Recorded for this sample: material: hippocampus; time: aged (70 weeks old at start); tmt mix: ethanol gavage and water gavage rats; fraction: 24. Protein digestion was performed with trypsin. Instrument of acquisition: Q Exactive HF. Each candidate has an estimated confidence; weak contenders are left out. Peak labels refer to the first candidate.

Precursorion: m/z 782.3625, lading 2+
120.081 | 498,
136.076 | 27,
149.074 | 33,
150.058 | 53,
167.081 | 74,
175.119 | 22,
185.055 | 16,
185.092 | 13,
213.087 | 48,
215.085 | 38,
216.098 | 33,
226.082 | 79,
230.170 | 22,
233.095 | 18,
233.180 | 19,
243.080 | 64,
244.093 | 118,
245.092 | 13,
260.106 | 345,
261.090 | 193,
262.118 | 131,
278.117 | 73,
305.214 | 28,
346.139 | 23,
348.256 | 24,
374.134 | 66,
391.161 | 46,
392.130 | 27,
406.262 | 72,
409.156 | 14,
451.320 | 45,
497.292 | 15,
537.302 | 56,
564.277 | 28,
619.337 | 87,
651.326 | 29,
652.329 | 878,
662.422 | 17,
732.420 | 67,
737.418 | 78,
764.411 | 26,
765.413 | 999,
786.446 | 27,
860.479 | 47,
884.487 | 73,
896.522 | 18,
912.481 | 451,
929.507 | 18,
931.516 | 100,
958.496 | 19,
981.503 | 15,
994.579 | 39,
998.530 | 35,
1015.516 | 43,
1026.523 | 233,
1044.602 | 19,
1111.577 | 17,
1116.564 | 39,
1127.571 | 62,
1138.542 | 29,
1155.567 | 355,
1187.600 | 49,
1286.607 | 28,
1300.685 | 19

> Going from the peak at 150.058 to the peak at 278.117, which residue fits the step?
Gap 128.059: glutamine (Q), residue mass 128.059.

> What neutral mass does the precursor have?
Neutral mass = 2 × (m/z − 1.00728) = 1562.710 Da.

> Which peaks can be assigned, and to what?
150.058 -> y1, 278.117 -> y2, 409.156 -> y3, 406.262 -> b1, 537.302 -> b2, 652.329 -> b3, 765.413 -> b4, 912.481 -> b5, 1026.523 -> b6, 1155.567 -> b7, 1286.607 -> b8, 260.106 -> y2-H2O, 261.090 -> y2-NH3, 392.130 -> y3-NH3, 1138.542 -> b7-NH3, 737.418 -> a4, 884.487 -> a5, 998.530 -> a6, 1127.571 -> a7, 216.098 -> internal NE-CO, 226.082 -> internal NE-H2O, 244.093 -> internal NE, 262.118 -> internal FN, 391.161 -> internal FNE, 120.081 -> imm(F), 305.214 -> whole tag

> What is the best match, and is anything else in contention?
[+304.2071]-TMDIFNEMQM [0.99]

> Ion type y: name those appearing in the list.
y1, y2 and y3.

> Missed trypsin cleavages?
None present.

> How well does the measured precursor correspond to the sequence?
The error is +0.1 ppm relative to the theoretical m/z of 782.3625.